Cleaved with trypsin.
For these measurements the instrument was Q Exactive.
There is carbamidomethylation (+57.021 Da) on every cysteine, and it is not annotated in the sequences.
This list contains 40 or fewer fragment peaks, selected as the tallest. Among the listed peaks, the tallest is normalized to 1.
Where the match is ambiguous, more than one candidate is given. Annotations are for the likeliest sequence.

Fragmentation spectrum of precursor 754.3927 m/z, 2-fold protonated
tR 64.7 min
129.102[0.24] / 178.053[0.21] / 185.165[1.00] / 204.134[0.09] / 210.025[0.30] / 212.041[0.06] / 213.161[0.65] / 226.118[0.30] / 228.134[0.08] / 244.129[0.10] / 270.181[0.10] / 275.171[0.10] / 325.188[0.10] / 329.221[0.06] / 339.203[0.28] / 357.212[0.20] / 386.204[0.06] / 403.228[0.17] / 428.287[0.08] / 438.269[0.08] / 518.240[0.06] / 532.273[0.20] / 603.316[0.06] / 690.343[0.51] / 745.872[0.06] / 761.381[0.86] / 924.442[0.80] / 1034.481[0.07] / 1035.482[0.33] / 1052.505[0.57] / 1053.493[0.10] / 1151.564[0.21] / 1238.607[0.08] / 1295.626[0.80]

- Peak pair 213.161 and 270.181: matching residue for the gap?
  The spacing comes out at 57.020. That corresponds to glycine (G), residue mass 57.021.

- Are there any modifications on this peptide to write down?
  None.

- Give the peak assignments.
  y2 +GK 204.134
y3 +A 275.171
y4 +Q 403.228
y5 +E 532.273
y6 +A 603.316
y7 +S 690.343
y8 +A 761.381
y9 +Y 924.442
y10 +Q 1052.505
y11 +V 1151.564
y12 +S 1238.607
y13 +G 1295.626
b2 +LV 213.161
b3 +G 270.181
b4 +S 357.212
y1-H2O 129.102
y4-NH3 386.204
y10-H2O 1034.481
y10-NH3 1035.482
y10-NH3^2 518.240
b4-H2O 339.203
b5-H2O 438.269
a2 185.165
a4 329.221
precursor-NH3^2 745.872
VGS-H2O internal 226.118
VQ internal 228.134
VGS internal 244.129

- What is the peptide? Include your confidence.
  LVGSVQYASAEQAGK
Confidence: firm, 99%
Alternatives: none